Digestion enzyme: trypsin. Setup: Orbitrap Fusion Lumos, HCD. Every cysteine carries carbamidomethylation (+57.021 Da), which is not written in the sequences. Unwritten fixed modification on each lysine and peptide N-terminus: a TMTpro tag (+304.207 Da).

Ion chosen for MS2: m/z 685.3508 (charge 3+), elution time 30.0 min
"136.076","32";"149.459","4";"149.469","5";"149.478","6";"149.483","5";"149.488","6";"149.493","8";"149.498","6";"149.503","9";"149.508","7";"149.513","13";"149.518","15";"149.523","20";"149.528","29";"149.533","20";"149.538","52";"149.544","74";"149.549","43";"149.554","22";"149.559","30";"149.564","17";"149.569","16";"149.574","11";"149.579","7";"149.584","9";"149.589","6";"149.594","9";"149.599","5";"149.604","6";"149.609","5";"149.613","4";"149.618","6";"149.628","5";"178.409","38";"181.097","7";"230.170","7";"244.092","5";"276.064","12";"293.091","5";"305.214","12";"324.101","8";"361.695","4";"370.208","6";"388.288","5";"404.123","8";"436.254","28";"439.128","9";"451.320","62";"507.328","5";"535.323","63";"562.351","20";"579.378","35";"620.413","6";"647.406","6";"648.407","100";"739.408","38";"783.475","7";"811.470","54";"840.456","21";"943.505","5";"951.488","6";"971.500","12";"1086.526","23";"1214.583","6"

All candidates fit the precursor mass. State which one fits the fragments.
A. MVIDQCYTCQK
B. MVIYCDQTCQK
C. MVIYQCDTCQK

Candidate B: MVIYCDQTCQK. Per candidate, the matched b and y ions number 9 for A, 12 for B and 10 for C.

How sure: 0.99
Explained peaks: immonium Y (136.076), DQ internal (244.092), CD internal (276.064), cleaved tag (305.214), YC internal (324.101), y3-NH3^2+ (361.695), y3^2+ (370.208), CDQ internal (404.123), b1 (436.254), YCD internal (439.128), y1 (451.320), a2 (507.328), b2 (535.323), y2-NH3 (562.351), y2 (579.378), a3 (620.413), b3 (648.407), y3 (739.408), a4 (783.475), b4 (811.470), y4 (840.456), a5 (943.505), y5-NH3 (951.488), b5 (971.500), b6 (1086.526), b7 (1214.583)